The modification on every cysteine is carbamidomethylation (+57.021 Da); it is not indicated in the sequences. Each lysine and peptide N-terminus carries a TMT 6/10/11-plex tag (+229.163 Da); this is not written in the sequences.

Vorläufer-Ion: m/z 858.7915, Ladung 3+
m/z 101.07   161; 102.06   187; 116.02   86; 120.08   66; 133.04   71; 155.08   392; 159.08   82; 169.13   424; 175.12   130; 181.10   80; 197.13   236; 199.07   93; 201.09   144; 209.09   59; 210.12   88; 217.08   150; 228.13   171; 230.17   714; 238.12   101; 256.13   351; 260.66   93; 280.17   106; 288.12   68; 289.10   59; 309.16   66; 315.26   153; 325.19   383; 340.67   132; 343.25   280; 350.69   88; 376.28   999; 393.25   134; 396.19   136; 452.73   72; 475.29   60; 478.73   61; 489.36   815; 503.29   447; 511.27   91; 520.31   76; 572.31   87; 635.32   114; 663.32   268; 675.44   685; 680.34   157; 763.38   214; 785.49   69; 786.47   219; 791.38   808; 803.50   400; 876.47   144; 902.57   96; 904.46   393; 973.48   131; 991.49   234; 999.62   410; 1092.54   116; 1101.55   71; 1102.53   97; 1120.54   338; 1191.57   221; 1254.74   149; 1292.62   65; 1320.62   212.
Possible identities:
* LCCQLSEAEPGTPVQWLK (0.99)
Mods: only the fixed ones
Elemental formula: C108[13C]8H186N26[15N]2O33S2
Calculated mass: 2573.3388 Da
Precursor mass error: +5.4 ppm
Explained intensity: 87%
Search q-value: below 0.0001
Residues the ladder does not order: P10-T12
Peak assignments:
101.07 Q immonium
102.06 E immonium
133.04 C(cam) immonium
155.08 internal-PG
159.08 internal-GT
169.13 internal-PV-CO
197.13 internal-PV
199.07 internal-SE-H2O
201.09 internal-EA
217.08 internal-SE
228.13 internal-VQ
230.17 intact tag
238.12 internal-PGT-H2O
256.13 internal-PGT
288.12 internal-SEA
289.10 internal-CQ
315.26 a1
325.19 internal-PVQ
343.25 b1
376.28 y1
475.29 a2
489.36 y2
503.29 b2
511.27 internal-PVQW
635.32 a3
663.32 b3
675.44 y3
763.38 a4
785.49 y4-H2O
786.47 y4-NH3
791.38 b4
803.50 y4
876.47 a5
902.57 y5
904.46 b5
973.48 b6-H2O
991.49 b6
999.62 y6
1092.54 a7
1102.53 b7-H2O
1120.54 b7
1191.57 b8
1254.74 y9
1292.62 a9
1320.62 b9

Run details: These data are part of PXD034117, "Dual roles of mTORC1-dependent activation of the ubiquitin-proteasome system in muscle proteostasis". Source species: Mus musculus. Experimental condition: material: skeletal muscle. The protease used was trypsin. Acquisition was done on Q Exactive HF.